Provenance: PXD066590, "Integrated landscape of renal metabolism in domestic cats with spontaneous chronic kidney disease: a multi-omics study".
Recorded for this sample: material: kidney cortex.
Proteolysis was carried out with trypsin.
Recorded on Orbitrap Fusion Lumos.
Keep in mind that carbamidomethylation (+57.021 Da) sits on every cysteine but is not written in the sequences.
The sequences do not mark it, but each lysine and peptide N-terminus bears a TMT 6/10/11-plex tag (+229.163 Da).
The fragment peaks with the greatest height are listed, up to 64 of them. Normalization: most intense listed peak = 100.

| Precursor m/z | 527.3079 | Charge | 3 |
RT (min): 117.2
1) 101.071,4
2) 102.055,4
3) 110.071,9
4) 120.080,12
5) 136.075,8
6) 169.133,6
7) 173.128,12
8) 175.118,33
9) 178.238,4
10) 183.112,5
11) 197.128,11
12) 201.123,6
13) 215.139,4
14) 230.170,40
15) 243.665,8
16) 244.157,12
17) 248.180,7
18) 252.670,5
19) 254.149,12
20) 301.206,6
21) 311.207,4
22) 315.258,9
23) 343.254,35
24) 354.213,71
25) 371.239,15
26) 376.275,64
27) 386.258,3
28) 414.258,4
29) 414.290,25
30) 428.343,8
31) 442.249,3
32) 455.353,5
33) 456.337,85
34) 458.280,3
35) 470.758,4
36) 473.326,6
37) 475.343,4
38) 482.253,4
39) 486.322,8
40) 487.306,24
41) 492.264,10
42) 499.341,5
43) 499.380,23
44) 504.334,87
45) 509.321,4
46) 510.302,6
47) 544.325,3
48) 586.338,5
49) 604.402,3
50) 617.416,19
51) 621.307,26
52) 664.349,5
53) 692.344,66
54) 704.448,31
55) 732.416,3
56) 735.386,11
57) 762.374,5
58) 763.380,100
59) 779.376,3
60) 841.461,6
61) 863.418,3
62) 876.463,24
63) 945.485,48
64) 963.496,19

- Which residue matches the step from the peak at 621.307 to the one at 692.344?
  Between the peaks lies a gap of 71.037, matching alanine (A), for which the residue mass is 71.037.

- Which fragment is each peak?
  376.275 -> y1 | 504.334 -> y2 | 252.670 -> y2^2 | 617.416 -> y3 | 704.448 -> y4 | 492.264 -> b2 | 621.307 -> b3 | 692.344 -> b4 | 763.380 -> b5 | 876.463 -> b6 | 963.496 -> b7 | 486.322 -> y2-18 | 487.306 -> y2-17 | 244.157 -> y2-17^2 | 945.485 -> b7-18 | 664.349 -> a4 | 735.386 -> a5 | 173.128 -> LS-28 internal | 183.112 -> LS-18 internal | 201.123 -> LS internal | 101.071 -> imm Q | 102.055 -> imm E | 120.080 -> imm F | 230.170 -> tag ion

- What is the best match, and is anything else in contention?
  FDEAALSIQK
Confidence: very high, 99%

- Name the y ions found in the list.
  y1, y2, y3 and y4.

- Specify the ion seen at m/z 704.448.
  It is y4 at m/z 704.448: the last 4 residues (SIQK), charge 1+.

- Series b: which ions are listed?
  b2, b3, b4, b5, b6 and b7.

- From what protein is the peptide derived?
  Gamma-soluble NSF attachment protein (NAPG, A0ABI7W8V1), residues 170 to 179.